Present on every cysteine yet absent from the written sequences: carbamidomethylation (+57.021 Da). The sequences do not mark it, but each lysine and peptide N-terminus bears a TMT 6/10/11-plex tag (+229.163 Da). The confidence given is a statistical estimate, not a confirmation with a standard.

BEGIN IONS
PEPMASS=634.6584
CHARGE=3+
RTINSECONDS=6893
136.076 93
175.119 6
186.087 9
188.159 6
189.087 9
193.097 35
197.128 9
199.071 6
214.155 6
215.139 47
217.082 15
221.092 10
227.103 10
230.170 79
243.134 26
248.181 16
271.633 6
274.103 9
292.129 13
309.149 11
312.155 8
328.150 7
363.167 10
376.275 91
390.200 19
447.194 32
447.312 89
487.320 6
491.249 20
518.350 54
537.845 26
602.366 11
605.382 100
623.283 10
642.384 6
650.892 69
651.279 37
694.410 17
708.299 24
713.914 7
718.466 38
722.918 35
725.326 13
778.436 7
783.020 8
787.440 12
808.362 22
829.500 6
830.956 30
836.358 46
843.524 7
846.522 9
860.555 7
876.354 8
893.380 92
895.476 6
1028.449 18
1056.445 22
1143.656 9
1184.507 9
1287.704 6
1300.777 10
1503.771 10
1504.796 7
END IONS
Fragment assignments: 376.275 is y1, 447.312 is y2, 518.350 is y3, 605.382 is y4, 718.466 is y5, 846.522 is y6, 390.200 is b1, 491.249 is b2, 651.279 is b3, 708.299 is b4, 836.358 is b5, 893.380 is b6, 1056.445 is b7, 1184.507 is b8, 829.500 is y6-NH3, 876.354 is b6-NH3, 623.283 is a3, 808.362 is a5, 1028.449 is a7, 186.087 is int(GQ), 193.097 is int(GY-CO), 221.092 is int(GY), 292.129 is int(YQ), 136.076 is Y immonium, 230.170 is tag ion
Best match: CTCGQGYQLSAAK
Reliability: 99%
Mods: only the fixed ones; Molecular formula: C74[13C]8H134N20[15N]2O25S2; Calculated monoisotopic mass: 1900.9541 Da; Precursor error: -0.4 ppm; Share of listed intensity explained: 64%; Backbone bonds with an ion: 12 of 12; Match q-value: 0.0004; Protein: Latent-transforming growth factor beta-binding protein 1 (LTBP1, Q14766); Protein positions: 1103-1115; Taxon: Homo sapiens; Residues whose order the peaks leave open: none

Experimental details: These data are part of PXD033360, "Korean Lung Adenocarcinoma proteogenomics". The material is from Homo sapiens. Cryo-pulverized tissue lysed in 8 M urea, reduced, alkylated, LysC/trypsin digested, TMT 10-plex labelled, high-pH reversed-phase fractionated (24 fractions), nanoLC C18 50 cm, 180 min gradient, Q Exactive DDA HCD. Conditions of this sample: material: lung tissue; clinical group: never-smoker lung adenocarcinoma without EGFR or ALK alteration; extract: tryptic peptides, high-pH reversed-phase fraction, global proteome; fraction: 22. Protein cleavage by trypsin. Fragment spectra were generated by HCD and measured on Q Exactive.